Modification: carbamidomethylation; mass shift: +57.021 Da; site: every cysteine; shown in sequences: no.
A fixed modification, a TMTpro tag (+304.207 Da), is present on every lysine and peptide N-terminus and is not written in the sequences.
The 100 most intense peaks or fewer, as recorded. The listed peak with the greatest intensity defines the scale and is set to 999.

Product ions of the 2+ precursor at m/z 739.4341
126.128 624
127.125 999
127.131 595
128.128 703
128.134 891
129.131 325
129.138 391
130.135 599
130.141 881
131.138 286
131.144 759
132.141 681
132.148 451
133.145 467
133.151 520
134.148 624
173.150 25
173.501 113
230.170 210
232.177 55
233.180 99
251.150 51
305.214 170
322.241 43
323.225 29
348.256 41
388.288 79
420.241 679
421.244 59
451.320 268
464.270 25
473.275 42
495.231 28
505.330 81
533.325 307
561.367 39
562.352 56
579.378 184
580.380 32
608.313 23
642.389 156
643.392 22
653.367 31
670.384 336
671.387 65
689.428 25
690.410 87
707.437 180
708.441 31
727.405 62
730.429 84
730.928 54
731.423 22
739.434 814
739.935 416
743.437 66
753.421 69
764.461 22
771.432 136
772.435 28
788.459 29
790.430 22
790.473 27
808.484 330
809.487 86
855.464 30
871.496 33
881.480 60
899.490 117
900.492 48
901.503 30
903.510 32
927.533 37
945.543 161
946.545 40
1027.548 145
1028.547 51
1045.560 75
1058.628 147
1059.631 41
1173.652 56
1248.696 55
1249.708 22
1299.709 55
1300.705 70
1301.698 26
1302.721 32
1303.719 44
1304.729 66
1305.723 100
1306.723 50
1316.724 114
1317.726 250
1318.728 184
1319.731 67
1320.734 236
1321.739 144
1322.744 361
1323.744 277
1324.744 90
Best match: DLHTQQK [firm, 99%]
PTMs: only the fixed ones; Explained intensity: 83%; Bond coverage: 6 of 6; Protein's organism: Rattus norvegicus; Neutral mass: 1476.854 Da
Assignments: reporter (126.128), reporter (127.125), reporter (127.131), reporter (128.128), reporter (128.134), reporter (129.131), reporter (129.138), reporter (130.135), reporter (130.141), reporter (131.138), reporter (131.144), reporter (132.141), reporter (132.148), reporter (133.145), reporter (133.151), reporter (134.148), LH internal (251.150), intact tag (305.214), b1 (420.241), b1 M+1 (421.244), y1 (451.320), y5-H2O++ (464.270), y5++ (473.275), HTQQ internal (495.231), a2 (505.330), b2 (533.325), y2-H2O (561.367), y2-NH3 (562.352), y2 (579.378), y2 M+1 (580.380), a3 (642.389), a3 M+1 (643.392), b3 (670.384), b3 M+1 (671.387), y3-H2O (689.428), y3-NH3 (690.410), y3 (707.437), y3 M+1 (708.441), precursor-H2O++ (730.429), precursor-H2O++ M+1 (730.928), precursor-H2O++ M+2 (731.423), precursor++ (739.434), precursor++ M+1 (739.935), a4 (743.437), b4-H2O (753.421), b4 (771.432), b4 M+1 (772.435), y4-H2O (790.473), y4 (808.484), y4 M+1 (809.487), a5 (871.496), b5-H2O (881.480), b5 (899.490), b5 M+1 (900.492), b5 M+2 (901.503), y5-H2O (927.533), y5 (945.543), y5 M+1 (946.545), b6 (1027.548), b6 M+1 (1028.547), y6 (1058.628), y6 M+1 (1059.631)

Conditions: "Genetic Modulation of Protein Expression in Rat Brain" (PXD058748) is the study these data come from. organism=Rattus norvegicus. Sample conditions: material: whole brain. Enzymatic digestion was performed using trypsin. MS/MS on Orbitrap Fusion, fragmentation by HCD.